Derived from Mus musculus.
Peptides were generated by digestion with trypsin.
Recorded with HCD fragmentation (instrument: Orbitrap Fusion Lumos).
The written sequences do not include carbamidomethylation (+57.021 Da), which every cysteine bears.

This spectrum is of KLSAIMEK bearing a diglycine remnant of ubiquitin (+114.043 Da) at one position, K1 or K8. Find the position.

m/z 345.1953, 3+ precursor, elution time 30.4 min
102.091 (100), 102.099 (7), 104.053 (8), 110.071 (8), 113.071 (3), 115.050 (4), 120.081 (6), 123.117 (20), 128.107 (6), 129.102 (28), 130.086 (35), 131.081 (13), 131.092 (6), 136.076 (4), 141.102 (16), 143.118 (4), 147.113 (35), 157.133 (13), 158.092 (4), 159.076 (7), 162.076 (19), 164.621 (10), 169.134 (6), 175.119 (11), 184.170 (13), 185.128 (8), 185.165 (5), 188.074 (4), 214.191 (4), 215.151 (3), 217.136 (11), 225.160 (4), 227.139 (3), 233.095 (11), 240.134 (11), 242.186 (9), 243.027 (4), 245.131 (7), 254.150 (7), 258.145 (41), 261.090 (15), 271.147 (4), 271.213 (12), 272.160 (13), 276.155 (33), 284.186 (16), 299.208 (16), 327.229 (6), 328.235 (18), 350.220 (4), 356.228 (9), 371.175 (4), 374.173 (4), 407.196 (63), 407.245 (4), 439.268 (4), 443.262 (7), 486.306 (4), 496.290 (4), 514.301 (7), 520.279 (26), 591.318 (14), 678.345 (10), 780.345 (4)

Ion evidence (y1 at 147.113, y2 at 276.155 and y3 at 407.196) fits K1, not K8. The modified site is K1, giving K[GG]LSAIMEK.

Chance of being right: 0.99
Fragment annotation: y3 (407.196); y2-18 (258.145); y1 (147.113); y1-17 (130.086); y2 (276.155); y1-18 (129.102); y4 (520.279); a2 (328.235); y5 (591.318); int. LSA (272.160); y6 (678.345); b2 (356.228); imm M (104.053); int. LSA-18 (254.150); b3 (443.262); b4 (514.301); a4 (486.306); b4-18 (496.290); int. IME (374.173); a1 (215.151)